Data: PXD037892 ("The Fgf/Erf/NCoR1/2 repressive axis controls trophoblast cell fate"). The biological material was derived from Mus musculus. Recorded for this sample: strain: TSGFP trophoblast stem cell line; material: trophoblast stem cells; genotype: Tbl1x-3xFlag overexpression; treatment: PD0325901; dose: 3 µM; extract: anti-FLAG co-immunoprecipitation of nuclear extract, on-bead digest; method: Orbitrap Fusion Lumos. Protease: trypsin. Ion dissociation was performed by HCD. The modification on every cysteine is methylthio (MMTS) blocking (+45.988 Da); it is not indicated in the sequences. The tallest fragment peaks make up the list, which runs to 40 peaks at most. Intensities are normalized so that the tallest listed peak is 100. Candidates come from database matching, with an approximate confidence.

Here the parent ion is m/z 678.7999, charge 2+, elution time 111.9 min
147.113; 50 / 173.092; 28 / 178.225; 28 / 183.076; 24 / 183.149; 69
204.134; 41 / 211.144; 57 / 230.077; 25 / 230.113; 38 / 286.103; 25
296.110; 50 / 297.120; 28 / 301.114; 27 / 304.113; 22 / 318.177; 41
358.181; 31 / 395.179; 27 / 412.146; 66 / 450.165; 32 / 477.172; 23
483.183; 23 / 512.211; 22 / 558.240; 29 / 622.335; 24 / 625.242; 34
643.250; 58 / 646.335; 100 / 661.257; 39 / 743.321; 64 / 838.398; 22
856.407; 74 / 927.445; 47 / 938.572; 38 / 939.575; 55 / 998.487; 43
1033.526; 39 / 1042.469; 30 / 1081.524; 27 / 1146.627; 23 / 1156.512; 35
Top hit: EANDALNAYVCK
Confidence: confident, 99%
Other candidates: none found
Modified residues: only the fixed ones
Share of listed intensity explained: 39%
From protein: Integrator complex subunit 3 (Ints3, Q7TPD0)
Location: 69-80
Stretches of unproven order: E1-A2, N7-A8
Fragment annotation:
147.113; 50 = y1 / 173.092; 28 = a2 / 178.225; 28 = unknown / 183.076; 24 = b2-H2O / 183.149; 69 = unknown
204.134; 41 = unknown / 211.144; 57 = unknown / 230.077; 25 = unknown / 230.113; 38 = unknown / 286.103; 25 = unknown
296.110; 50 = y2 / 297.120; 28 = b3-H2O / 301.114; 27 = int(AND) / 304.113; 22 = unknown / 318.177; 41 = unknown
358.181; 31 = unknown / 395.179; 27 = y3 / 412.146; 66 = b4-H2O / 450.165; 32 = unknown / 477.172; 23 = unknown
483.183; 23 = b5-H2O / 512.211; 22 = unknown / 558.240; 29 = y4 / 622.335; 24 = unknown / 625.242; 34 = unknown
643.250; 58 = unknown / 646.335; 100 = unknown / 661.257; 39 = unknown / 743.321; 64 = y6 / 838.398; 22 = unknown
856.407; 74 = y7 / 927.445; 47 = y8 / 938.572; 38 = unknown / 939.575; 55 = unknown / 998.487; 43 = unknown
1033.526; 39 = unknown / 1042.469; 30 = y9 / 1081.524; 27 = unknown / 1146.627; 23 = unknown / 1156.512; 35 = y10